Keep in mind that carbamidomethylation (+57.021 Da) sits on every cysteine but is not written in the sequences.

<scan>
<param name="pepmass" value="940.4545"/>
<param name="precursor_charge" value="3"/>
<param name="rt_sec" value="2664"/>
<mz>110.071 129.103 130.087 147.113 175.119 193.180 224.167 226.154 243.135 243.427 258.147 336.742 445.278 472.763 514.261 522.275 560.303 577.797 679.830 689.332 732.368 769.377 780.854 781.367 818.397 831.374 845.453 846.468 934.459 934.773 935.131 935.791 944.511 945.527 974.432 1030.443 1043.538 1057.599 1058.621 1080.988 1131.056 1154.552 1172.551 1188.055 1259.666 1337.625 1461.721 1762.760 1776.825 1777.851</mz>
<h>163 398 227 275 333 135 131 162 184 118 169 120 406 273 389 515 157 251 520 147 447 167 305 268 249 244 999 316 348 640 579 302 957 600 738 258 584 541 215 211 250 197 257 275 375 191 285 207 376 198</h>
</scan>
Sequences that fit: {"RLEDAFIVISDSDGEEPKEEN[Deamidated]GLQK": "high"}
Molecular formula: C120H191N31O47 | Monoisotopic mass: 2818.3509 Da | Precursor error: -3.3 ppm | Explained intensity: 63% | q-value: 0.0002 | Organism: Homo sapiens | Observed mass: 2818.342 Da | Residues the ladder does not order: R1-D4, A5-F6, S10-D11, S12-D13, G14-E16, P17-K18, G22-Q24
Ions assigned:
ion	m/z
b7	845.453
b8	944.511
p-NH3+++	934.773
y9	1043.538
b9	1057.599
y12++	679.830
y9++	522.275
b6	732.368
y4	445.278
y1-H2O	129.103
b4	514.261
b16	1776.825
b11	1259.666
p-H2O+++	934.459
y14++	780.854
b13	1461.721
b21++	1188.055
y1	147.113
b8++	472.763
y10-H2O++	577.797
y7	818.397
y1-NH3	130.087
y16	1762.760
internal-LE	243.135
y2-NH3	258.147
internal-PK	226.154
y5	560.303

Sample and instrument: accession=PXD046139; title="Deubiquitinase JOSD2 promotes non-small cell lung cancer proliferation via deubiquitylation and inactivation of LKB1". Material from Homo sapiens was analysed. Sample details: material: cell lysate affinity pull-down. Cleaved with trypsin. The peptide ions were fragmented by HCD; the mass spectrometer was Q Exactive Plus.